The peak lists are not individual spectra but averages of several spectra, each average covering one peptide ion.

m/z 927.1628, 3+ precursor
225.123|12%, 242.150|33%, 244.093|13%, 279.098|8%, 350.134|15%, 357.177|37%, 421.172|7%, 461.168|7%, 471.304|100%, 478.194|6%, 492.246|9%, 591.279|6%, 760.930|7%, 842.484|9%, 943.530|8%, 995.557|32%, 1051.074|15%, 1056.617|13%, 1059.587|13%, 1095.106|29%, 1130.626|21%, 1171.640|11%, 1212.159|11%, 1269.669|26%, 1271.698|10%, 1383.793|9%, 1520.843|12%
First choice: LQDYAAQGAEVLHLVDLTGAKDPAKR 0.99
Calculated monoisotopic mass: 2778.4664 Da; Intensity explained: 95%; Cleavages seen: 13 of 25; From protein: 1-(5-phosphoribosyl)-5-[(5-phosphoribosylamino)methylideneamino] imidazole-4-carboxamide isomerase (hisA, P10371); Protein positions: 35-60; Order taken from the database: L1-Q2, G8-L12, L14-V15, G19-D22, P23-R26
Fragment ions:
225.123|12% "b2-NH3", 242.150|33% "b2", 244.093|13% "int(QD)", 279.098|8% "int(DY)", 350.134|15% "int(DYA)", 357.177|37% "b3", 421.172|7% "int(DYAA)", 461.168|7% "none", 471.304|100% "y4", 478.194|6% "int(QDYA)", 492.246|9% "none", 591.279|6% "b5", 760.930|7% "y14^2", 842.484|9% "y8", 943.530|8% "y9", 995.557|32% "y19^2", 1051.074|15% "y20-NH3^2", 1056.617|13% "y10", 1059.587|13% "y20^2", 1095.106|29% "y21^2", 1130.626|21% "y22^2", 1171.640|11% "y11", 1212.159|11% "y23^2", 1269.669|26% "y24^2", 1271.698|10% "none", 1383.793|9% "y13", 1520.843|12% "y14"

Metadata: Sample organism: Escherichia coli. These are HCD spectra.